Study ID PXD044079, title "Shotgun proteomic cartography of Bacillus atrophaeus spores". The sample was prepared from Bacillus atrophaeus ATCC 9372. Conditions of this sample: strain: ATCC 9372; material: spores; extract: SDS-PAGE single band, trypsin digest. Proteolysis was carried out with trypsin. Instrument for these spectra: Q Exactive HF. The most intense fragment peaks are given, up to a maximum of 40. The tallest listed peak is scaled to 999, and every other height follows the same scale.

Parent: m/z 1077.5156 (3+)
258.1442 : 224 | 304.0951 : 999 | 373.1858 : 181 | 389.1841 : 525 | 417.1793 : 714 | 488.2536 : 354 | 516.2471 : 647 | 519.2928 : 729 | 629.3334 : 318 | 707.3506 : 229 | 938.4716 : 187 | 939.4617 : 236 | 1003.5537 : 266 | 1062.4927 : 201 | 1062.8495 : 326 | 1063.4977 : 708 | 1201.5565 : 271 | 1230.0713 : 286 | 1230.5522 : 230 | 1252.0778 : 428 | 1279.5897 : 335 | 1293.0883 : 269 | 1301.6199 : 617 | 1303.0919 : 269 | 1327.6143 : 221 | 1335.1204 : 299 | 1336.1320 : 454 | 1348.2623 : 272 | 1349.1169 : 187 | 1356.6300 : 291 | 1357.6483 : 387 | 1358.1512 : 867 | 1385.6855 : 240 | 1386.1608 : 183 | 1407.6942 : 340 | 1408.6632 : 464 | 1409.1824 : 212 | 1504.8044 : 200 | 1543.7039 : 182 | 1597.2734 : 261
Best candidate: GMDIVIVTTANSDEEARELLTQVGMPFQK with a calcium ion in place of two protons (+37.947 Da) (unlocalised)
Probability: 40%
Alternatives: none
Neutral mass: 3229.525 Da
Peak identities:
519.2928 y4
707.3506 y6
938.4716 y16^2
1201.5565 y21^2
1252.0778 y22^2
1301.6199 y23^2
1358.1512 y24^2
1407.6942 y25^2
304.0951 b3
417.1793 b4
516.2471 b5
629.3334 b6
1356.6300 b25^2
258.1442 y2-NH3
1293.0883 y23-NH3^2
389.1841 a4
488.2536 a5
373.1858 int(PFQ)